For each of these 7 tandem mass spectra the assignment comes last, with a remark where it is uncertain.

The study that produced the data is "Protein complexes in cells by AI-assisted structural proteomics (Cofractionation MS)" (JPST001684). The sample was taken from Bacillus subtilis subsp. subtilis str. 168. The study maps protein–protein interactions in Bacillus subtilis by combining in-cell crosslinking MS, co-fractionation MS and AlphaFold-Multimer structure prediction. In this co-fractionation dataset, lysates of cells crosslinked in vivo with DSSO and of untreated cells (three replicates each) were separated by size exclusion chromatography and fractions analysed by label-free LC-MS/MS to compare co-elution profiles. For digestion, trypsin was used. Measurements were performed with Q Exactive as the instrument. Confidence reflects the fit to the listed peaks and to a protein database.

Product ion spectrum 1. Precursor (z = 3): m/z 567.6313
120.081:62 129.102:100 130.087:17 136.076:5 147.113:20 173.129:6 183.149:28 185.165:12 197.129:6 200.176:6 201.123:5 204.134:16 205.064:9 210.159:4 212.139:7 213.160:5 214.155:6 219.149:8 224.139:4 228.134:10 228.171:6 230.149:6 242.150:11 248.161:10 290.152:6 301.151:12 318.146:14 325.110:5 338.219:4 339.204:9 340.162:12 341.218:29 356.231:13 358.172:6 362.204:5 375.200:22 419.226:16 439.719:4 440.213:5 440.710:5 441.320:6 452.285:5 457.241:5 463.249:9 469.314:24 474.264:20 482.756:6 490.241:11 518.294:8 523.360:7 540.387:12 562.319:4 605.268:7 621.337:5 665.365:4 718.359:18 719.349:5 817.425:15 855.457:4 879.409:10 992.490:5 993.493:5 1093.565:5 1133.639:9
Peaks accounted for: 147.113 [y(1)] | 248.161 [y(2)] | 362.204 [y(3)] | 463.249 [y(4)] | 562.319 [y(5)] | 228.171 [b(2)] | 356.231 [b(3)] | 469.314 [b(4)] | 879.409 [b(8)] | 440.213 [b(8)++] | 992.490 [b(9)] | 129.102 [y(1)-H2O] | 130.087 [y(1)-NH3] | 230.149 [y(2)-H2O] | 210.159 [b(2)-H2O] | 338.219 [b(3)-H2O] | 339.204 [b(3)-NH3] | 452.285 [b(4)-NH3] | 718.359 [b(13)-H2O++] | 200.176 [a(2)] | 441.320 [a(4)] | 341.218 [internal-VQL] | 120.081 [imm(F)] | 993.493 [b(9) 13C]
Peptide: KVQLVGDDLFVTNTK + an aluminium ion in place of three protons (+23.958 Da) (site open)
Confidence: 90%
Species: Bacillus subtilis | Precursor neutral mass: 1699.872 Da

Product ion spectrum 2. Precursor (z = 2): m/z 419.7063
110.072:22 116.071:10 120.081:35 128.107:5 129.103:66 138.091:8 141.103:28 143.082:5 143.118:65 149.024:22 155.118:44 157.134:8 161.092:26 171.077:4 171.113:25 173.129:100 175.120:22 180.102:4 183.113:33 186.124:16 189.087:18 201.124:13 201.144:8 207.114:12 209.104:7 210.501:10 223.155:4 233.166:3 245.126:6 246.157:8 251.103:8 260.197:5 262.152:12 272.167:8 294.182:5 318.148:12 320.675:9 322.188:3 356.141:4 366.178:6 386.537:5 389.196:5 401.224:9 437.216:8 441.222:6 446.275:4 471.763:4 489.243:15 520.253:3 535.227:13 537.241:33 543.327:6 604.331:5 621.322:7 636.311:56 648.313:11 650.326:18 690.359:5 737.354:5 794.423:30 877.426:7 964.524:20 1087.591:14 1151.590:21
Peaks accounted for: 175.120 [y(1)] | 262.152 [y(2)] | 537.241 [y(4)] | 650.326 [y(5)] | 737.354 [y(6)] | 189.087 [b(2)] | 245.126 [y(2)-NH3] | 171.077 [b(2)-H2O] | 161.092 [a(2)]
Peptide: TSIGW[Dioxidation]SR
Confidence: 40%
Precursor neutral mass: 837.398 Da

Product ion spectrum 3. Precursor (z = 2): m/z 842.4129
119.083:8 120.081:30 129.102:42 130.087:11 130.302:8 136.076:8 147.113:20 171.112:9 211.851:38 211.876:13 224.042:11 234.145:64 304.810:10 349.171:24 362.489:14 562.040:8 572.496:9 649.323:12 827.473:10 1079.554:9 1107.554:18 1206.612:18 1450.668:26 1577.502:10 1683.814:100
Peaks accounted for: 147.113 [y(1)] | 234.145 [y(2)] | 349.171 [y(3)] | 1107.554 [b(9)] | 1206.612 [b(10)] | 1450.668 [b(12)] | 129.102 [y(1)-H2O] | 130.087 [y(1)-NH3] | 1079.554 [a(9)] | 1683.814 [precursor] | 120.081 [imm(F)]
Peptide: EGFIRDVE[Methyl]FVEDSK
Confidence: 10%
Lower-ranked matches: E[Methyl]GFIRDVEFVEDSK, 10%; EGFIR[Methyl]DVEFVEDSK, 10%; EGFIRD[Methyl]VEFVEDSK, 5%
Precursor neutral mass: 1682.811 Da

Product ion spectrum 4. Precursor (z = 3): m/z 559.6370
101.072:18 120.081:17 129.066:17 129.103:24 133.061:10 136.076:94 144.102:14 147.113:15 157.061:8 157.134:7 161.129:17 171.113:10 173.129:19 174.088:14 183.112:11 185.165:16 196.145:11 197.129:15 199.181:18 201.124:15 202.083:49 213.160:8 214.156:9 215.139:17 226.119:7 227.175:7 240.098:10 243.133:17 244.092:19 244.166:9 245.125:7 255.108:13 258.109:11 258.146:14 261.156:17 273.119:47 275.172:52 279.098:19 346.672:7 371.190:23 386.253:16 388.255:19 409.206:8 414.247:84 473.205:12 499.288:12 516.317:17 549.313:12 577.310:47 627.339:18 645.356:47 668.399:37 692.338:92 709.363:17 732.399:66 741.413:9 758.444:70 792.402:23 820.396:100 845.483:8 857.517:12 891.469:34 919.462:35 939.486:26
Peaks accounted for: -
Peptide: unassigned
Precursor neutral mass: 1675.889 Da

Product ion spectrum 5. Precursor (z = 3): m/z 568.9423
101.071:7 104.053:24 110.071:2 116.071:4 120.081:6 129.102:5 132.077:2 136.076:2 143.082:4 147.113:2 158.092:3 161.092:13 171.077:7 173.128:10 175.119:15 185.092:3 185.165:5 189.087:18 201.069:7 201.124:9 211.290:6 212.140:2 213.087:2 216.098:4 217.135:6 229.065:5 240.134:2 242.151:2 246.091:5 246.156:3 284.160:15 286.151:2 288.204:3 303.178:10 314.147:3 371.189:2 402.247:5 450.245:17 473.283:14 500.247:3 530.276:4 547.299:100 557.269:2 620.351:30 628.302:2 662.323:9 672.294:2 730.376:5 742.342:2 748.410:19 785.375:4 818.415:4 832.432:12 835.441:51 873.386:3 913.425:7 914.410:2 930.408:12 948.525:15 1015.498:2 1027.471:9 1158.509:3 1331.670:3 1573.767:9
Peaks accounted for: 175.119 [y(1)] | 246.156 [y(2)] | 303.178 [y(3)] | 450.245 [y(4)] | 547.299 [y(5)] | 662.323 [y(6)] | 832.432 [y(8)] | 1331.670 [y(12)] | 730.376 [y(13)++] | 1573.767 [y(14)] | 246.091 [b(2)] | 873.386 [b(7)] | 930.408 [b(8)] | 1158.509 [b(10)] | 158.092 [y(1)-NH3] | 286.151 [y(3)-NH3] | 530.276 [y(5)-NH3] | 229.065 [b(2)-NH3] | 185.092 [internal-DP-CO] | 213.087 [internal-DP] | 242.151 [internal-QL] | 500.247 [internal-LRDN[Deamidated]] | 101.071 [imm(Q)] | 104.053 [imm(M)] | 120.081 [imm(F)]
Peptide: MNQLRDN[Deamidated]GIDPFGAR
Confidence: 90%
PTMs: deamidation on N7 | Formula: C71H113N23O24S | Species: Bacillus subtilis | Precursor neutral mass: 1703.805 Da

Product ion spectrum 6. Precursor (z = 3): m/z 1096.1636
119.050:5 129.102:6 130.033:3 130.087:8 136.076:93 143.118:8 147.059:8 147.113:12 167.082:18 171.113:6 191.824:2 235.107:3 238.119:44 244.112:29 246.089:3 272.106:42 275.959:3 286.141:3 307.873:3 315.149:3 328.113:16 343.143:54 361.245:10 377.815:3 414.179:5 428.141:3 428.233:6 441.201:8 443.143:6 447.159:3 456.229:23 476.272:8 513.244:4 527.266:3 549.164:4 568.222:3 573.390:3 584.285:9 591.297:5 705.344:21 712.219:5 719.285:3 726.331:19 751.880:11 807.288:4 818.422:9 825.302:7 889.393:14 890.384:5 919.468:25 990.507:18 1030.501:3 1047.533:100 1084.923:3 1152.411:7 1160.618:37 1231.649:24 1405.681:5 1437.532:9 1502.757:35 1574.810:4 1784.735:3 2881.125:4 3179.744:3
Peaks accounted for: 147.113 [y(1)] | 361.245 [y(3)] | 476.272 [y(4)] | 591.297 [y(5)] | 705.344 [y(6)] | 818.422 [y(7)] | 919.468 [y(8)] | 990.507 [y(9)] | 1047.533 [y(10)] | 1160.618 [y(11)] | 1231.649 [y(12)] | 1405.681 [y(13)] | 1502.757 [y(14)] | 751.880 [y(14)++] | 1437.532 [b(12)] | 1784.735 [b(15)] | 129.102 [y(1)-H2O] | 130.087 [y(1)-NH3] | 1030.501 [y(10)-NH3] | 143.118 [internal-LG-CO] | 171.113 [internal-LG] | 235.107 [internal-YA] | 244.112 [internal-PC[+71.0371]-CO] | 246.089 [internal-C[+71.0371]A] | 272.106 [internal-PC[+71.0371]] | 328.113 [internal-DPD] | 343.143 [internal-APC[+71.0371]] | 414.179 [internal-APC[+71.0371]A] | 441.201 [internal-PDDI] | 443.143 [internal-DPDD] | 456.229 [internal-PC[+71.0371]AL] | 584.285 [internal-PC[+71.0371]ALGA] | 136.076 [imm(Y)]
Peptide: VDPDDIYSQDC[+71.0371]DIYAPC[+71.0371]ALGATINDDTIK
Confidence: 90%
Species: Bacillus subtilis | Precursor neutral mass: 3285.469 Da

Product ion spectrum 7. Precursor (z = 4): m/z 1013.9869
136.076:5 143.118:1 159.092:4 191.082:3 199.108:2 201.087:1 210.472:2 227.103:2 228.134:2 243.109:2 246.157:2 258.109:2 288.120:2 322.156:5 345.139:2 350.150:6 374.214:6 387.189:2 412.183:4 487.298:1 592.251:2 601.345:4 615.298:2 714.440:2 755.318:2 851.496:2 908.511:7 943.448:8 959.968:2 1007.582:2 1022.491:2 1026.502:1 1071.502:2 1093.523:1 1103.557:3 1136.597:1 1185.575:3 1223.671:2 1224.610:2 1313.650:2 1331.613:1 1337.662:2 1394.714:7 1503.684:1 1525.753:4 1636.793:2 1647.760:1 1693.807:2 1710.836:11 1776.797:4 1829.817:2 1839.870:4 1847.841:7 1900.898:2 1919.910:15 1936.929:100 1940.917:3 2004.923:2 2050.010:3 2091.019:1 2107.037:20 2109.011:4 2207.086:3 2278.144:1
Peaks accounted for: 246.157 [y(2)] | 374.214 [y(4)] | 487.298 [y(5)] | 601.345 [y(6)] | 851.496 [y(8)] | 908.511 [y(9)] | 1007.582 [y(10)] | 1394.714 [y(14)] | 1525.753 [y(15)] | 1710.836 [y(17)] | 1839.870 [y(18)] | 1936.929 [y(19)] | 2050.010 [y(20)] | 2107.037 [y(21)] | 1103.557 [y(22)++] | 350.150 [b(2)] | 592.251 [b(4)] | 755.318 [b(5)] | 1331.613 [b(10)] | 1503.684 [b(12)] | 1647.760 [b(14)] | 1776.797 [b(15)] | 1847.841 [b(16)] | 1636.793 [y(16)-NH3] | 1693.807 [y(17)-NH3] | 1919.910 [y(19)-NH3] | 959.968 [y(19)-H2O++] | 1829.817 [b(16)-H2O] | 322.156 [a(2)] | 199.108 [internal-PE-CO] | 201.087 [internal-EA] | 227.103 [internal-PE] | 228.134 [internal-LN] | 243.109 [internal-NQ] | 258.109 [internal-GEA] | 345.139 [internal-ASGE] | 412.183 [internal-PEGQ] | 136.076 [imm(Y)] | 159.092 [imm(W)]
Peptide: YWNQYPHQTLTASGEAVGLPEGQMGNSEVGHLNIGAGR[Methyl]
Confidence: 85%
PTMs: methylation on R38 | Formula: C176H266N52O57S | Species: Bacillus subtilis | Precursor neutral mass: 4051.918 Da